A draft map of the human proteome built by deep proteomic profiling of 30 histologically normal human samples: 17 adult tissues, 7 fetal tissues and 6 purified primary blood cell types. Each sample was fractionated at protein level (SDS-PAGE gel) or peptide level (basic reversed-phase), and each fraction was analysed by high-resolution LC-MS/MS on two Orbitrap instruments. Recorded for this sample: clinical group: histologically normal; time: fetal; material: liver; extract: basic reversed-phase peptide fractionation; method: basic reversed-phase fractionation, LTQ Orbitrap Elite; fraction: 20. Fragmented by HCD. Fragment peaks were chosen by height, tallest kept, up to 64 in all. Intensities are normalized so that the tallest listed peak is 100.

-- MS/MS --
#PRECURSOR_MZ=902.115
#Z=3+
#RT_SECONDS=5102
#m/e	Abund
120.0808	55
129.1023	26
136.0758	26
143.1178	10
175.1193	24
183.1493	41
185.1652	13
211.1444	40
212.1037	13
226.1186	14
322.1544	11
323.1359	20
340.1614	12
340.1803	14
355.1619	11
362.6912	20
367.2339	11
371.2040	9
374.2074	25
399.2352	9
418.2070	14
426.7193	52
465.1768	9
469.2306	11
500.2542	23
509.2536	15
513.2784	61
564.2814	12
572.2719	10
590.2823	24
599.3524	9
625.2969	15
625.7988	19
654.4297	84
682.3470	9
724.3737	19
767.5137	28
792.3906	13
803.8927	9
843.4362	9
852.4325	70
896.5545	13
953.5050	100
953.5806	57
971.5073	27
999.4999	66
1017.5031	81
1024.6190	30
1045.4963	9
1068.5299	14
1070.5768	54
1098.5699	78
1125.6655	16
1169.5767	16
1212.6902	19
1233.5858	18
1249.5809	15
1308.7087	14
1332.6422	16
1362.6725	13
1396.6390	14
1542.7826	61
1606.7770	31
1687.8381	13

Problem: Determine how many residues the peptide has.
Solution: 22 amino acid residues.

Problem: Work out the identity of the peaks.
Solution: y8-64 (953.5050), y8 (1017.5031), b9 (1098.5699), b7 (852.4325), b8 (999.4999), b4 (513.2784), y13-64 (1542.7826), Imm-F (120.0808), a9 (1070.5768), b7^2 (426.7193), int(PL-28) (183.1493), int(PL) (211.1444), y13 (1606.7770), a8 (971.5073), Imm-Y (136.0758), int(PLY) (374.2074), int(PLYTD) (590.2823), y1 (175.1193), b8^2 (500.2542), b6^2 (362.6912), b6 (724.3737), y10 (1233.5858), y10-64 (1169.5767), y11-64 (1332.6422), y8^2 (509.2536), y11 (1396.6390), b7-17^2 (418.2070), y9-64 (1068.5299), int(PQ) (226.1186), b11 (1308.7087), int(NP) (212.1037), y6 (792.3906), b14 (1687.8381), int(PNQ) (340.1614), y4 (564.2814), y2 (322.1544), int(PQE) (355.1619), b3 (399.2352), y5-64 (599.3524), y13^2 (803.8927)

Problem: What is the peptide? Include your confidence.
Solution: RIENPNQFVPLYTDPQEVLEM(+15.99)R
Probability correct: 99%
Also possible: n/a

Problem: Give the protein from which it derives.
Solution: Beta-adducin (ADD2, P35612), residues 478 to 499.

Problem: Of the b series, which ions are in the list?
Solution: b3, b4, b6, b7, b8, b9, b11 and b14.